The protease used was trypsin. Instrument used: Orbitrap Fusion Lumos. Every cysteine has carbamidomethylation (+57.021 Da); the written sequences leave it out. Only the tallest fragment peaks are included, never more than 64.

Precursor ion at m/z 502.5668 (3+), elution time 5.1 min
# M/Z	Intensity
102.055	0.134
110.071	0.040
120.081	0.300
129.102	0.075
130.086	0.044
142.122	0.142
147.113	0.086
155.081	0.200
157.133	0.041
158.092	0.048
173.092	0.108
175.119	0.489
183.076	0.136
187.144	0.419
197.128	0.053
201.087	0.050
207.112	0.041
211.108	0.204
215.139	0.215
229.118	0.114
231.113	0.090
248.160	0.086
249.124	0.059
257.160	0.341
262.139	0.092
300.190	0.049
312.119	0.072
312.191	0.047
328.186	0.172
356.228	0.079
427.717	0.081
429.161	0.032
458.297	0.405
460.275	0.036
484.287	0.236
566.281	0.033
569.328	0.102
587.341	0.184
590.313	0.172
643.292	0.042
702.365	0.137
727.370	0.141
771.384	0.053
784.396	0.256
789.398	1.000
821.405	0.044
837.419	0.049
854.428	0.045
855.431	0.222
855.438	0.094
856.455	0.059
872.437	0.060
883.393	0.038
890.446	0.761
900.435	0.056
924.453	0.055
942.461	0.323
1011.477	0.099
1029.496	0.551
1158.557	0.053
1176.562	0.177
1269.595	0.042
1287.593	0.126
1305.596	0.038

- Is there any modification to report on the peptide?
  No, none to report.

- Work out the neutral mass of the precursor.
  Multiplying (m/z − 1.00728) by 3 gives a neutral mass of 1504.679 Da.

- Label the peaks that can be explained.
  147.113 [y1+ +K], 262.139 [y2+ +D], 590.313 [y5+ +SLQ], 727.370 [y6+ +H], 784.396 [y7+ +G], 855.431 [y8+ +A], 942.461 [y9+ +S], 1029.496 [y10+ +S], 1176.562 [y11+ +F], 1305.596 [y12+ +E], 201.087 [b2+ +EA], 129.102 [y1-H2O+], 130.086 [y1-NH3+], 837.419 [y8-H2O+], 924.453 [y9-H2O+], 1011.477 [y10-H2O+], 1158.557 [y11-H2O+], 1287.593 [y12-H2O+], 183.076 [b2-H2O+], 312.119 [b3-H2O+], 102.055 [a1+], 173.092 [a2+], 110.071 [H immonium], 120.081 [F immonium]

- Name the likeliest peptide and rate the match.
  1. EAEFSSAGHSLQDK | 99%

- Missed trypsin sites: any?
  Missed cleavages: none.

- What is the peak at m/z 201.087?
  The peak at m/z 201.087 comes from b2+, that is, the first 2 residues (EA), charge 1+.

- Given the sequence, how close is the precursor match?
  Calculated m/z 502.5671 implies an error of -0.6 ppm.

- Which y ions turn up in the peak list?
  y1, y2, y5, y6, y7, y8, y9, y10, y11 and y12.